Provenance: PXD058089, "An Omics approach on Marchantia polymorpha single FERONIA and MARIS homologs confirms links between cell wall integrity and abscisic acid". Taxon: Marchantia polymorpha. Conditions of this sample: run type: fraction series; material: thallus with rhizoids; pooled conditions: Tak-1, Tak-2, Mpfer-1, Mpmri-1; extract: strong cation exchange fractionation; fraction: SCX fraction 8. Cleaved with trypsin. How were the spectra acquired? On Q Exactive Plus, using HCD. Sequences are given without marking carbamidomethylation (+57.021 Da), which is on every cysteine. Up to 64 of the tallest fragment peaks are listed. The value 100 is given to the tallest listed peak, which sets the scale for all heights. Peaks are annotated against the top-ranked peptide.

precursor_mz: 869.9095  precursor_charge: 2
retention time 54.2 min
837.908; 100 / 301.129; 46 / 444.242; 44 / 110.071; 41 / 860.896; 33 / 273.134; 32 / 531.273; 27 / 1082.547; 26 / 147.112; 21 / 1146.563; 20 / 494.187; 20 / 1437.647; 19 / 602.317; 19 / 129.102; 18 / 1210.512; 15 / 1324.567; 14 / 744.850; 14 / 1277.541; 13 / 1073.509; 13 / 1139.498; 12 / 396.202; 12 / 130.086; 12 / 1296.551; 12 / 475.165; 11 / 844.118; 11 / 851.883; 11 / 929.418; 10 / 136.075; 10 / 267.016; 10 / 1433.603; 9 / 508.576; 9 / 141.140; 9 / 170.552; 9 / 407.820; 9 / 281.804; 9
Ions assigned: 110.071 Imm-H; 129.102 y1-H2O; 130.086 y1-NH3; 136.075 Imm-Y; 147.112 y1; 444.242 y4; 494.187 b4; 531.273 y5; 602.317 y6; 744.850 y13^2; 837.908 prec-CH4SO^2; 860.896 prec-H2O^2; 1073.509 b9-CH4SO; 1146.563 y10; 1277.541 b11-H2O
What it could be:
  YSNEVHM(+15.99)FIASPAEK, probability 99%
Molecular formula: C77H115N19O25S
Share of listed intensity explained: 58%
Residues whose order the peaks leave open: Y1-S2, N3-E4, H6-I9, P12-E14